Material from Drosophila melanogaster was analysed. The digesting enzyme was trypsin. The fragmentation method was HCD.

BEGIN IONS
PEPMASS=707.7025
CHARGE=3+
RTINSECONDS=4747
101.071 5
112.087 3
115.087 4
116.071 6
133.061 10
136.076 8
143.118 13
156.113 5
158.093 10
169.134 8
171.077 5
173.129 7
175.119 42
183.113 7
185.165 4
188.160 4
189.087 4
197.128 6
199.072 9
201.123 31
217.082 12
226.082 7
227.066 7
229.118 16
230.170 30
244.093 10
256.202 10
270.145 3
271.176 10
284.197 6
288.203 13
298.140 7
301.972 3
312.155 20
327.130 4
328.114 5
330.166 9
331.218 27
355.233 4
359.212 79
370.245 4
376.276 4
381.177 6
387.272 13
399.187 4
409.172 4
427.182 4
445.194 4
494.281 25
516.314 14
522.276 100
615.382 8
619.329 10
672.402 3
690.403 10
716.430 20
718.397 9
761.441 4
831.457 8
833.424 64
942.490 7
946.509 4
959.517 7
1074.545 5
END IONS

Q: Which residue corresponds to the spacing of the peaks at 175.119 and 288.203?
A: Between the peaks lies a gap of 113.084, matching leucine or isoleucine (L/I), for which the residue mass is 113.084.

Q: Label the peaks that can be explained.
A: y1 175.119 | y2 288.203 | y3 387.272 | y4 516.314 | y5 615.382 | y6 716.430 | y7 831.457 | y8 959.517 | y9 1074.545 | b1 359.212 | b2 522.276 | b3 619.329 | b4 718.397 | b5 833.424 | b6 946.509 | y1-17 158.093 | y2-17 271.176 | y3-17 370.245 | y8-17 942.490 | a1 331.218 | a2 494.281 | a4 690.403 | int PV-28 169.134 | int TV-28 173.129 | int TV-18 183.113 | int TD-28 189.087 | int PV 197.128 | int TD-18 199.072 | int TV 201.123 | int TD 217.082 | int DL 229.118 | int DQ 244.093 | int PVD 312.155 | int DLT 330.166 | int DLTD 445.194 | imm(Q) 101.071 | imm(R-17) 112.087 | imm(Y) 136.076 | whole tag 230.170

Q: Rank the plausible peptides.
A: [TMT6plex]-EYPVDLTDQDTVEVLR (prob. 99%)

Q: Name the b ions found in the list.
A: b1, b2, b3, b4, b5 and b6.

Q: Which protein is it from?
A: Ubiquitin-like domain-containing CTD phosphatase 1 (Ublcp1, Q9XZ16), residues 16 to 31.